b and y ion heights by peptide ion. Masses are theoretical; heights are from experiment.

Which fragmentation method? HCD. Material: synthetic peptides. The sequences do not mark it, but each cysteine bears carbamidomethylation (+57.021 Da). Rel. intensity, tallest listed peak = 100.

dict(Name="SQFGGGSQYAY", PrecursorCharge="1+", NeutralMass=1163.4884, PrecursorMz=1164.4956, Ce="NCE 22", ions=[(182.081, 1, "y1"), (216.098, 3, "b2"), (253.118, 1, "y2"), (363.166, 4, "b3"), (416.182, 3, "y3"), (420.188, 1, "b4"), (477.209, 2, "b5"), (534.231, 17, "b6"), (544.240, 10, "y4"), (621.263, 24, "b7"), (631.272, 6, "y5"), (688.294, 5, "y6"), (745.315, 12, "y7"), (749.321, 45, "b8"), (802.337, 37, "y8"), (912.385, 93, "b9"), (949.405, 60, "y9"), (983.422, 100, "b10"), (1077.464, 2, "y10")])

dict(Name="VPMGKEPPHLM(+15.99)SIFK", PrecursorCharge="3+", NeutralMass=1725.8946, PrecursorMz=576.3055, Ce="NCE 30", ions=[(147.113, 12, "y1"), (197.128, 9, "b2"), (294.181, 7, "y2"), (487.250, 1, "b9++"), (494.768, 2, "y8++"), (543.294, 100, "y9++"), (543.792, 11, "b10++"), (641.333, 4, "y5"), (642.328, 2, "b6"), (660.826, 2, "b12++"), (700.374, 19, "y12++"), (717.368, 3, "b13++"), (754.417, 4, "y6"), (765.894, 23, "y13++"), (790.902, 1, "b14++"), (814.420, 8, "y14++"), (891.476, 1, "y7"), (988.528, 1, "y8"), (1085.581, 13, "y9"), (1086.576, 7, "b10")])

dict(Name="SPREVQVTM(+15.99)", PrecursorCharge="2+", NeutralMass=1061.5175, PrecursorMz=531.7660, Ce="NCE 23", ions=[(166.053, 66, "y1"), (185.092, 1, "b2"), (267.101, 94, "y2"), (341.193, 1, "b3"), (349.185, 3, "b6++"), (366.169, 16, "y3"), (398.719, 7, "b7++"), (449.243, 21, "b8++"), (470.236, 2, "b4"), (488.250, 1, "y8++"), (494.228, 8, "y4"), (569.304, 14, "b5"), (593.296, 1, "y5"), (697.363, 32, "b6"), (722.339, 1, "y6"), (796.431, 100, "b7"), (878.440, 1, "y7"), (897.479, 70, "b8")])

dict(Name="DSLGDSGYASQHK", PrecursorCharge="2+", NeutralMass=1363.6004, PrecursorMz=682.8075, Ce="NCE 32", ions=[(147.113, 10, "y1"), (203.066, 38, "b2"), (284.172, 34, "y2"), (316.150, 8, "b3"), (367.185, 1, "y6++"), (373.172, 16, "b4"), (395.696, 3, "y7++"), (412.230, 6, "y3"), (439.212, 12, "y8++"), (488.199, 7, "b5"), (496.725, 8, "y9++"), (499.262, 29, "y4"), (525.236, 27, "y10++"), (570.299, 38, "y5"), (575.231, 4, "b6"), (581.778, 30, "y11++"), (625.294, 8, "y12++"), (632.252, 3, "b7"), (733.363, 17, "y6"), (790.384, 40, "y7"), (795.316, 2, "b8"), (866.353, 2, "b9"), (877.416, 57, "y8"), (953.385, 1, "b10"), (992.443, 30, "y9"), (1049.465, 100, "y10"), (1162.549, 7, "y11"), (1218.502, 2, "b12")])

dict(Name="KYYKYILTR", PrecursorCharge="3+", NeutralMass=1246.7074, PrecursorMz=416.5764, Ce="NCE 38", ions=[(175.119, 66, "y1"), (195.129, 1, "y3++"), (276.167, 31, "y2"), (292.166, 26, "b2"), (389.251, 100, "y3"), (397.250, 3, "y6++"), (455.229, 15, "b3"), (478.782, 1, "y7++"), (502.335, 70, "y4"), (583.324, 4, "b4"), (665.398, 61, "y5"), (746.387, 1, "b5"), (793.493, 22, "y6"), (956.556, 5, "y7")])

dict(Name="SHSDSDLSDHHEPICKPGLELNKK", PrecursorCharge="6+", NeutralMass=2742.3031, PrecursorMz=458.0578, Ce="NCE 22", ions=[(147.113, 8, "y1"), (214.082, 1, "b4++"), (225.098, 24, "b2"), (251.671, 5, "y4++"), (257.598, 6, "b5++"), (275.208, 1, "y2"), (300.183, 6, "y8+++"), (312.130, 3, "b3"), (315.112, 13, "b6++"), (371.654, 5, "b7++"), (389.251, 3, "y3"), (396.225, 3, "y10+++"), (427.157, 25, "b4"), (449.845, 7, "b12+++"), (466.271, 41, "y12+++"), (502.335, 2, "y4"), (514.189, 25, "b5"), (554.971, 2, "y14+++"), (593.834, 17, "y10++"), (600.658, 8, "y15+++"), (609.742, 3, "b11++"), (629.216, 100, "b6"), (639.000, 5, "y16+++"), (668.011, 22, "y17+++"), (698.903, 19, "y12++"), (742.300, 5, "b7"), (898.536, 3, "y8")])